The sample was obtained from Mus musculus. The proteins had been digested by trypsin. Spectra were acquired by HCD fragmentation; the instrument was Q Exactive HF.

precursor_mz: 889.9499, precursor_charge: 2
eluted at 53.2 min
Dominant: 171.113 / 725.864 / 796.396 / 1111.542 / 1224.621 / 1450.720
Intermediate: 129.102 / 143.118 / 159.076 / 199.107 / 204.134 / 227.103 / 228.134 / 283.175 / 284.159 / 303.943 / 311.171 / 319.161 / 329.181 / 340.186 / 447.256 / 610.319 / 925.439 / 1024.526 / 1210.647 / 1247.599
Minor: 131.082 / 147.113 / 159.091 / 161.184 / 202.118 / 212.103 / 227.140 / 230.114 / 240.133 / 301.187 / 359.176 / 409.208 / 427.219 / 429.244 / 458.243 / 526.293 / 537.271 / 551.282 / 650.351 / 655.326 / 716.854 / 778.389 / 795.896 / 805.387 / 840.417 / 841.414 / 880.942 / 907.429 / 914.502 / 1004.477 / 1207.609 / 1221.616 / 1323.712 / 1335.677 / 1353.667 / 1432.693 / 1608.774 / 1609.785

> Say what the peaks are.
y1-H2O = 129.102 | GT-CO internal = 131.082 | a2 = 143.118 | y1 = 147.113 | GT internal = 159.076 | immonium W = 159.091 | b2 = 171.113 | TP internal = 199.107 | y2 = 204.134 | AGT-H2O internal = 212.103 | PE internal = 227.103 | b3 = 228.134 | AGT internal = 230.114 | a4 = 301.187 | b4-H2O = 311.171 | y3 = 319.161 | b4 = 329.181 | PEL internal = 340.186 | PELS internal = 427.219 | y4-H2O = 429.244 | y4 = 447.256 | b6-H2O = 537.271 | y5 = 610.319 | b7-H2O = 650.351 | PELSVE internal = 655.326 | y12-H2O^2 = 716.854 | y12^2 = 725.864 | y6-H2O = 778.389 | y14-H2O^2 = 795.896 | y6 = 796.396 | y15^2 = 840.417 | precursor-H2O^2 = 880.942 | y7-H2O = 907.429 | y7 = 925.439 | y9 = 1111.542 | y10-NH3 = 1207.609 | y10 = 1224.621 | y11 = 1353.667 | y12 = 1450.720

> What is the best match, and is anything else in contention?
VAGTPELSVEWYKDGK (near certain, 99%)